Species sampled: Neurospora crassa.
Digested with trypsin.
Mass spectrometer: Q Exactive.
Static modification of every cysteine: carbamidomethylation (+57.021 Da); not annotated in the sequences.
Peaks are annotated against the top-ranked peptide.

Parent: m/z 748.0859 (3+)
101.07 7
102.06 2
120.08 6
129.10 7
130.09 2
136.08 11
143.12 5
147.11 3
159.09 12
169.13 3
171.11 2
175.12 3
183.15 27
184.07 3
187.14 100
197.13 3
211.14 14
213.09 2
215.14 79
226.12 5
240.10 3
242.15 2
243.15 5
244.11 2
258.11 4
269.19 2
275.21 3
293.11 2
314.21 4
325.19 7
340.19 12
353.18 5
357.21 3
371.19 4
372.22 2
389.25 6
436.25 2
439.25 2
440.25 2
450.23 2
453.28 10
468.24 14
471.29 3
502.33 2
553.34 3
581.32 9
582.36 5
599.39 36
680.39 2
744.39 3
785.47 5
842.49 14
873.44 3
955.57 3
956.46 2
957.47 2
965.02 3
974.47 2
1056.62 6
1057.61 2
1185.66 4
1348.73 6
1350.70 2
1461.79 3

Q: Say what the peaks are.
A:
mz,ion
147.11,y1+ +K
275.21,y2+ +K
389.25,y3+ +N
502.33,y4+ +L
599.39,y5+ +P
785.47,y6+ +W
842.49,y7+ +G
955.57,y8+ +I
1056.62,y9+ +T
1185.66,y10+ +E
1348.73,y11+ +Y
965.02,y16++
215.14,b2+ +TL
314.21,b3+ +V
129.10,y1-H2O+
130.09,y1-NH3+
372.22,y3-NH3+
582.36,y5-NH3+
197.13,b2-H2O+
187.14,a2+
143.12,int(IG-CO)
171.11,int(IG)
183.15,int(PI-CO)
211.14,int(PI)
240.10,int(EQ-H2O)
242.15,int(QL)
243.15,int(NK)
244.11,int(GW)
258.11,int(EQ)
293.11,int(YE)
325.19,int(PLN)
340.19,int(PIE)
353.18,int(IEQ-H2O)
371.19,int(IEQ)
439.25,int(VPIE)
453.28,int(PLNK)
468.24,int(PIEQ)
744.39,int(PIEQLY)
101.07,Q immonium
102.06,E immonium
136.08,Y immonium
159.09,W immonium

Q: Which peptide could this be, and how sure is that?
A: TLVPIEQLYETIGWPLNKK 0.99

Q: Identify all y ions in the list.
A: y1, y2, y3, y4, y5, y6, y7, y8, y9, y10, y11 and y16.

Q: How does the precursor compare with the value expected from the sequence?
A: The deviation from the calculated m/z of 748.0876 is -2.2 ppm.

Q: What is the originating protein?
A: Eukaryotic translation initiation factor 2 subunit alpha (NCU08277, Q7S8J0), residues 119 to 137.

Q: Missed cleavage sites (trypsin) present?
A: n = 1; after K18.